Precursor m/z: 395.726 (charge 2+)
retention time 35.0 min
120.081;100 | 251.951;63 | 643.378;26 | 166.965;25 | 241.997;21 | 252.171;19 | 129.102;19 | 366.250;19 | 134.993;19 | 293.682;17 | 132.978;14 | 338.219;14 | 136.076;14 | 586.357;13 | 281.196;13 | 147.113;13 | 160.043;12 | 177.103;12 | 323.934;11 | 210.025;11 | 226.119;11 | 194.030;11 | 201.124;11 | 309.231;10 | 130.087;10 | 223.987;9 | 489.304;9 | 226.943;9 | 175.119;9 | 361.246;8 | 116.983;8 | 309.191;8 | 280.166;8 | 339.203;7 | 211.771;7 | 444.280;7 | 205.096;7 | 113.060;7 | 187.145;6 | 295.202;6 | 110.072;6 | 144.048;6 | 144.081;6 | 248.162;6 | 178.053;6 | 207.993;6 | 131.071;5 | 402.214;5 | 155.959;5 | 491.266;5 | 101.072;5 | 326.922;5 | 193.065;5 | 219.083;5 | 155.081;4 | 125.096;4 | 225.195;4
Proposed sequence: FGPQLTK - firm
Elemental formula: C37H59N9O10 | Intensity explained: 35%
Annotated peaks: 101.072 imm Q, 120.081 imm F, 129.102 y1-H2O, 130.087 y1-NH3, 147.113 y1, 177.103 a2, 205.096 b2, 248.162 y2, 293.682 y5^2+, 339.203 internal PQL, 361.246 y3, 489.304 y4, 586.357 y5, 643.378 y6

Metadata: Proteolytic enzyme: trypsin.